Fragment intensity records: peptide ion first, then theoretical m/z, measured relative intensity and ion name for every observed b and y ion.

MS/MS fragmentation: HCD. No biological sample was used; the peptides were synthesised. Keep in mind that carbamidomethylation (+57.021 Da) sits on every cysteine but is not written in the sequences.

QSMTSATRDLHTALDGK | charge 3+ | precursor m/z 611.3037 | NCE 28
147.113: 13.0 [y1]
204.134: 100.0 [y2]
216.098: 15.1 [b2]
319.161: 12.7 [y3]
347.138: 3.9 [b3]
371.198: 12.6 [y7(2+)]
427.740: 25.8 [y8(2+)]
432.245: 6.0 [y4]
503.282: 8.7 [y5]
604.330: 32.0 [y6]
613.828: 8.7 [y11(2+)]
614.791: 2.5 [b11(2+)]
649.347: 14.4 [y12(2+)]
665.314: 4.7 [b12(2+)]
692.863: 41.6 [y13(2+)]
700.833: 2.0 [b13(2+)]
741.389: 9.4 [y7]
743.386: 54.8 [y14(2+)]
757.375: 2.0 [b14(2+)]
808.907: 56.9 [y15(2+)]
814.888: 26.4 [b15(2+)]
843.399: 12.2 [b16(2+)]
852.423: 40.1 [y16(2+)]
854.473: 2.1 [y8]
978.431: 8.9 [b9]
1091.515: 4.5 [b10]

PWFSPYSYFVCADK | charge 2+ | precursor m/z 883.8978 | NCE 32
147.113: 7.0 [y1]
262.140: 9.8 [y2]
284.139: 100.0 [b2]
333.177: 3.5 [y3]
431.208: 22.7 [b3]
493.208: 39.8 [y4]
518.240: 12.9 [b4]
592.276: 20.3 [y5]
625.282: 2.1 [y10(2+)]
739.344: 14.1 [y6]
902.408: 11.6 [y7]
989.440: 13.3 [y8]
1152.503: 7.7 [y9]
1175.520: 2.2 [b9]
1249.556: 53.4 [y10]
1336.588: 31.6 [y11]
1483.656: 29.2 [y12]
1669.736: 2.1 [y13]

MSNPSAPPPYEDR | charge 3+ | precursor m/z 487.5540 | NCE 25
175.119: 7.0 [y1]
219.080: 3.7 [b2]
290.146: 4.1 [y2]
340.156: 8.7 [y5(2+)]
388.682: 25.2 [y6(2+)]
419.188: 3.0 [y3]
437.209: 69.9 [y7(2+)]
582.252: 12.5 [y4]
588.245: 48.4 [b6]
679.305: 100.0 [y5]
685.297: 6.2 [b7]
776.357: 47.7 [y6]
873.410: 6.9 [y7]
1042.466: 2.8 [b10]

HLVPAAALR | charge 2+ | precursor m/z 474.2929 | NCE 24
175.119: 3.0 [y1]
251.150: 70.4 [b2]
299.687: 2.2 [y6(2+)]
349.221: 0.3 [y7(2+)]
350.219: 41.0 [b3]
430.277: 0.4 [y4]
501.314: 1.2 [y5]
598.367: 100.0 [y6]
660.383: 1.7 [b7]
697.436: 83.6 [y7]
773.467: 0.9 [b8]
810.520: 23.8 [y8]

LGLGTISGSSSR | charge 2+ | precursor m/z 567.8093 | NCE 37
171.113: 22.6 [b2]
175.119: 7.9 [y1]
262.151: 2.3 [y2]
284.197: 4.0 [b3]
341.218: 2.5 [b4]
347.180: 0.7 [y7(2+)]
349.183: 3.4 [y3]
436.215: 4.6 [y4]
442.266: 2.0 [b5]
482.757: 0.1 [y10(2+)]
493.237: 30.0 [y5]
555.350: 0.2 [b6]
580.269: 100.0 [y6]
693.353: 41.2 [y7]
794.400: 21.5 [y8]
851.422: 64.5 [y9]
964.506: 5.4 [y10]
1021.527: 14.7 [y11]

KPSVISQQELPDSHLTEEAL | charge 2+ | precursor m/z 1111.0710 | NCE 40
132.102: 9.1 [y1]
203.139: 6.4 [y2]
226.155: 100.0 [b2]
313.187: 17.8 [b3]
412.255: 47.7 [b4]
525.340: 40.5 [b5]
612.372: 15.4 [b6]
740.430: 15.8 [b7]
773.897: 7.3 [b14(2+)]
812.415: 8.2 [y7]
830.439: 5.8 [b15(2+)]
868.489: 17.9 [b8]
899.447: 8.3 [y8]
997.531: 38.2 [b9]
1110.615: 50.4 [b10]
1322.695: 5.2 [b12]
1409.727: 7.1 [b13]

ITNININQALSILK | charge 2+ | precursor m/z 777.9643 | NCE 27
147.113: 7.3 [y1]
215.139: 14.0 [b2]
260.197: 15.2 [y2]
329.182: 47.7 [b3]
373.281: 6.6 [y3]
442.266: 17.2 [b4]
460.313: 23.6 [y4]
556.309: 15.4 [b5]
573.397: 9.3 [y5]
613.877: 3.9 [y11(2+)]
644.434: 11.4 [y6]
669.393: 11.3 [b6]
670.898: 6.3 [y12(2+)]
721.422: 6.7 [y13(2+)]
772.493: 10.3 [y7]
783.436: 1.5 [b7]
886.536: 69.1 [y8]
911.495: 2.1 [b8]
982.532: 3.3 [b9]
999.620: 32.7 [y9]
1095.616: 3.1 [b10]
1113.663: 100.0 [y10]
1182.648: 1.4 [b11]
1226.747: 19.4 [y11]
1295.732: 0.8 [b12]
1340.790: 18.7 [y12]
1408.816: 1.1 [b13]
1441.837: 3.1 [y13]

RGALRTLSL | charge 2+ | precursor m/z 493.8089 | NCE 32
132.102: 49.2 [y1]
214.130: 2.7 [b2]
219.134: 100.0 [y2]
277.680: 44.3 [b5(2+)]
285.167: 7.3 [b3]
328.204: 29.8 [b6(2+)]
332.218: 4.0 [y3]
384.746: 27.6 [b7(2+)]
398.251: 24.2 [b4]
415.758: 5.4 [y8(2+)]
428.262: 62.7 [b8(2+)]
433.266: 2.1 [y4]
554.352: 3.5 [b5]
589.367: 10.0 [y5]
702.451: 10.4 [y6]
773.488: 22.2 [y7]
830.509: 95.7 [y8]

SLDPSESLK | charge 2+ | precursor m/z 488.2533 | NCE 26
147.113: 1.3 [y1]
201.123: 43.1 [b2]
260.197: 1.2 [y2]
316.150: 25.2 [b3]
330.682: 11.8 [y6(2+)]
347.229: 3.7 [y3]
388.195: 7.7 [y7(2+)]
444.737: 0.8 [y8(2+)]
476.271: 1.7 [y4]
563.304: 5.7 [y5]
629.278: 1.4 [b6]
660.356: 100.0 [y6]
775.383: 95.8 [y7]
888.467: 1.0 [y8]

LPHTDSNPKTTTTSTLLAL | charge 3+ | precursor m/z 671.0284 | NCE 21
132.102: 9.8 [y1]
203.139: 34.5 [y2]
211.144: 0.5 [b2]
316.223: 7.4 [y3]
348.203: 0.4 [b3]
429.307: 0.8 [y4]
495.754: 0.6 [b9(2+)]
530.355: 0.5 [y5]
546.278: 0.6 [b10(2+)]
564.278: 0.9 [b5]
596.801: 1.5 [b11(2+)]
647.325: 2.1 [b12(2+)]
697.849: 3.6 [b13(2+)]
741.365: 3.1 [b14(2+)]
765.353: 3.6 [b7]
791.889: 35.5 [b15(2+)]
848.431: 100.0 [b16(2+)]
862.405: 0.6 [b8]
904.973: 50.5 [b17(2+)]
940.492: 18.7 [b18(2+)]

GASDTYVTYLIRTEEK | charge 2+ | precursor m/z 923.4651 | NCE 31
129.066: 7.6 [b2]
147.113: 25.8 [y1]
276.155: 10.3 [y2]
432.173: 9.6 [b5]
595.236: 8.2 [b6]
662.347: 30.0 [y5]
775.431: 28.3 [y6]
888.515: 28.0 [y7]
1051.578: 51.0 [y8]
1152.626: 100.0 [y9]
1251.694: 56.2 [y10]
1414.758: 20.3 [y11]

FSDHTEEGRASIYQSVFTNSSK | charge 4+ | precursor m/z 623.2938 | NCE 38
147.113: 34.1 [y1]
234.145: 15.0 [y2]
235.108: 10.5 [b2]
321.177: 16.6 [y3]
435.220: 21.8 [y4]
435.222: 21.8 [y8(2+)]
487.194: 8.1 [b4]
536.267: 42.0 [y5]
565.747: 5.7 [b10(2+)]
609.263: 63.6 [b11(2+)]
652.302: 23.7 [b17(3+)]
665.805: 47.2 [b12(2+)]
683.336: 100.0 [y6]
747.336: 37.0 [b13(2+)]
782.404: 14.1 [y7]
811.366: 10.6 [b14(2+)]
869.436: 18.9 [y8]
1217.518: 6.7 [b11]
1330.602: 5.9 [b12]